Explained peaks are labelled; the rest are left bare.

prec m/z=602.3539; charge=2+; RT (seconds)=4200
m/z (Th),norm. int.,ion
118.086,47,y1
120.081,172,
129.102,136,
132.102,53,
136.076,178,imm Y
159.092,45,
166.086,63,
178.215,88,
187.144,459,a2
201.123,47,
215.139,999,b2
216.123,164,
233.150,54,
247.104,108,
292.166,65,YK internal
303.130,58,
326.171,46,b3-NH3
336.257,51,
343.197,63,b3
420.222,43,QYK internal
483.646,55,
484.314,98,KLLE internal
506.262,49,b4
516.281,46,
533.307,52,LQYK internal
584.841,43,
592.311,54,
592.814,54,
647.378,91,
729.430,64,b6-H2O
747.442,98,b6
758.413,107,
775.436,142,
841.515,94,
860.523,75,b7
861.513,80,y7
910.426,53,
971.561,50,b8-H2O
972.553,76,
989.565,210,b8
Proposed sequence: TLQYKLLEPV, 0.99
Mods: none; Backbone bonds with an ion: 7 of 9; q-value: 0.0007; Source protein: Small ribosomal subunit protein uS9 (RPS16, P62249); Location: 46-55; Protein's organism: Homo sapiens; Precursor neutral mass: 1202.693 Da; Order taken from the database: T1-L2, K5-L6

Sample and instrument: The sample is from Homo sapiens. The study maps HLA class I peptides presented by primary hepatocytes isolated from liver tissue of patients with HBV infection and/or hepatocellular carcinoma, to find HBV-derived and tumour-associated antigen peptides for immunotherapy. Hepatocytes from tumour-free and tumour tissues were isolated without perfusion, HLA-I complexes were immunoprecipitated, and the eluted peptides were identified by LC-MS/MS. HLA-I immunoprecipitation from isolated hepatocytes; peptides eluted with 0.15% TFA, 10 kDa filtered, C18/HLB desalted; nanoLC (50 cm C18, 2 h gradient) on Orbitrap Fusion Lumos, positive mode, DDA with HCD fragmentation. These peptides were analyzed without prior protease digestion. Fragmentation was carried out by HCD, with Orbitrap Fusion Lumos as the instrument.